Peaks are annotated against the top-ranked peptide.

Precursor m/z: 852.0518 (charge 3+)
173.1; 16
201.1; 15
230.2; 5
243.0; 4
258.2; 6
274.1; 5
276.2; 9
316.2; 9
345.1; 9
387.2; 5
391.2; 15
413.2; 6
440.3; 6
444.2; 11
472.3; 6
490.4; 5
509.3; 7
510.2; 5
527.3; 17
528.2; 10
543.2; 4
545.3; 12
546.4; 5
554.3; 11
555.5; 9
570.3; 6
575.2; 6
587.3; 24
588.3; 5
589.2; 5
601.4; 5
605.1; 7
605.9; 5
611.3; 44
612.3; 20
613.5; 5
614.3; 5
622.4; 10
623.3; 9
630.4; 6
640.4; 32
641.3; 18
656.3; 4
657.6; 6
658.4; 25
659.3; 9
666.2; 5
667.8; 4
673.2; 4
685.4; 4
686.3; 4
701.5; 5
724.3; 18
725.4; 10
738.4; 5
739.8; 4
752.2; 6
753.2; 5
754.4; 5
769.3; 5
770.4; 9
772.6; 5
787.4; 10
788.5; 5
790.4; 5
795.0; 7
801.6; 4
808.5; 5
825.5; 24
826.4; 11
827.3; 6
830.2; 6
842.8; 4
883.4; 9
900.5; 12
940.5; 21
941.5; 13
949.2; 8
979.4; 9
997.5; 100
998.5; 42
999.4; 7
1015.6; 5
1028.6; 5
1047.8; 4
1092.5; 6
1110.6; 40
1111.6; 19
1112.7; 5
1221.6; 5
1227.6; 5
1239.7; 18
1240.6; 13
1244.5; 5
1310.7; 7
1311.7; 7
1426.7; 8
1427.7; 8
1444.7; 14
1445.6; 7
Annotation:
y2	276.2
y3	391.2
y4	554.3
y5	611.3
y6	724.3
y7	825.5
y7^2	413.2
y8	940.5
y9	997.5
y10	1110.6
y11	1239.7
y12	1310.7
b2	201.1
b3	316.2
b4	444.2
b5	545.3
b6	658.4
b8	900.5
b9	1015.6
b11	1244.5
b13	1444.7
y2-H2O	258.2
y9-H2O	979.4
y10-H2O	1092.5
y11-H2O	1221.6
b5-H2O	527.3
b6-H2O	640.4
b7-H2O	754.4
b11-NH3	1227.6
b13-H2O	1426.7
a2	173.1
a6	630.4
y14^2 or b14-H2O^2	770.4
b5 13C	546.4
y5 13C	612.3
b6 13C	659.3
y6 13C	725.4
y7 13C	826.4
y8 13C	941.5
y9 13C	998.5
y10 13C	1111.6
y11 13C	1240.6
y12 13C	1311.7
b13-H2O 13C	1427.7
b13 13C	1445.6
Proposed sequence: SLDQTINQDNDAELGDTLGYDEK (confident, 99%)
Modified residues: none; Monoisotopic mass: 2553.1354 Da; Error: -0.7 ppm; Backbone bonds with an ion: 18 of 22; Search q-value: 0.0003; Order not shown by the fragments: S1-L2, N7-Q8, N10-D11, E22-K23

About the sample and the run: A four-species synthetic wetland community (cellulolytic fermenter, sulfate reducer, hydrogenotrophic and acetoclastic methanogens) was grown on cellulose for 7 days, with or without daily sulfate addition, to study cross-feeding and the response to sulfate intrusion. Sample details: organism: Ruminiclostridium cellulolyticum + Desulfovibrio vulgaris + Methanospirillum hungatei + Methanosaeta concilii; strain: H10 + Hildenborough + JF-1 + GP6; material: cells (quad-culture cell pellet); medium: modified VM medium with 10 g/L cellulose. Digestion: trypsin. The mass spectrometer used was LTQ Orbitrap Elite, with HCD as the fragmentation method. Fragment tolerance: 0.5 m/z.